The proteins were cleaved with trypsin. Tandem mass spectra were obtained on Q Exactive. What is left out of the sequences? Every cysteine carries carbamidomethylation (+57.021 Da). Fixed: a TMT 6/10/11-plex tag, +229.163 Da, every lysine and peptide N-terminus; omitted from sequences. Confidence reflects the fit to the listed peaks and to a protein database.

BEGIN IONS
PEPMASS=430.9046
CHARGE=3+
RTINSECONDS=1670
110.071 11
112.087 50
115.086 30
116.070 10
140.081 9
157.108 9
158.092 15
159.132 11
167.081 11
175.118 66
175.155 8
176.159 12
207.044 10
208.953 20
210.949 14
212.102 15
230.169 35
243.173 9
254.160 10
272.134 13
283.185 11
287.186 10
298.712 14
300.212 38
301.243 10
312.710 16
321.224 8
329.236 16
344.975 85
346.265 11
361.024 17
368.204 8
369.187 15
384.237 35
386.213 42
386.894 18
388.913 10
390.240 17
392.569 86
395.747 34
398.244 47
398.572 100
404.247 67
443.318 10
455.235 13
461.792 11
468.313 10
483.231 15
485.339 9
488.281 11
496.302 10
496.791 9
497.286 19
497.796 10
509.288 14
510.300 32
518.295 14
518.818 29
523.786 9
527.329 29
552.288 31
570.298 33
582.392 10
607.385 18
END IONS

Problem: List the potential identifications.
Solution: VRRPS(+79.97)PNR (prob. 99%)

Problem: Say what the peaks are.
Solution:
112.09	imm. R-NH3
157.11	y1-H2O
158.09	y1-NH3
175.12	y1
230.17	cleaved tag
243.17	b2(2+)
272.13	y2-NH3
301.24	a1
312.71	b3-NH3(2+)
321.22	b3(2+)
329.24	b1
368.20	y3-H2O
369.19	y3-NH3
386.21	y3
398.24	parent-H3PO4(3+)
455.24	y4-H3PO4
468.31	b2-NH3
485.34	b2
552.29	y5-H3PO4

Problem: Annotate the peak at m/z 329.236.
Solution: Ion: b1. m/z: 329.236. Corresponds to the first residue (V), charge 1+.

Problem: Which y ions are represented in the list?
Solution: y1 and y3.